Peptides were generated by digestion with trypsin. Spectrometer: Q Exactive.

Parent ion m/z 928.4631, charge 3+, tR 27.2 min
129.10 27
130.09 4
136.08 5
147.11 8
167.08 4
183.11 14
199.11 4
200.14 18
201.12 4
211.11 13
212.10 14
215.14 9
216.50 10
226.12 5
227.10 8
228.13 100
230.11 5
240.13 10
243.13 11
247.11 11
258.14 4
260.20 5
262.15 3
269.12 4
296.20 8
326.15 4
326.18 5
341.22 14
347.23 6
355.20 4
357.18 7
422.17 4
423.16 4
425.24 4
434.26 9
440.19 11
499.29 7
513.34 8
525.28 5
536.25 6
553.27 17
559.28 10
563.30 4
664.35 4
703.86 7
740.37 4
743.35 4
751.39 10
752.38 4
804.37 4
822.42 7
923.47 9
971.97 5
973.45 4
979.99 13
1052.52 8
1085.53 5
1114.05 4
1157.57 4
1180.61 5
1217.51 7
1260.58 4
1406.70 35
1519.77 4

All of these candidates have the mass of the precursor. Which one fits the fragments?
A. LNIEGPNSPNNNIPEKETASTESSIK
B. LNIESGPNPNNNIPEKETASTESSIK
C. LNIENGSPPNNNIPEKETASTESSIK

The answer is LNIESGPNPNNNIPEKETASTESSIK, option B.

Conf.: 0.99
Fragment annotation: 129.10 = y1-H2O, 130.09 = y1-NH3, 147.11 = y1, 183.11 = int(SI-H2O), 199.11 = int(PE-CO), 200.14 = a2, 201.12 = int(SI), 211.11 = b2-NH3, 212.10 = int(PN), 215.14 = int(IE-CO), 227.10 = int(PE), 228.13 = b2, 240.13 = int(EK-H2O), 243.13 = int(IE), 258.14 = int(EK), 260.20 = y2, 269.12 = int(GPN), 326.15 = int(NPN), 341.22 = b3, 347.23 = y3, 355.20 = int(PEK), 357.18 = int(NIE), 434.26 = y4, 440.19 = int(NPNN), 553.27 = int(PNNNI), 563.30 = y5, 664.35 = y6, 703.86 = y13++, 751.39 = y7, 822.42 = y8, 923.47 = y9, 979.99 = y18++, 1052.52 = y10, 1085.53 = y20++, 1114.05 = y21++, 1157.57 = y22++, 1180.61 = y11, 1406.70 = y13, 1519.77 = y14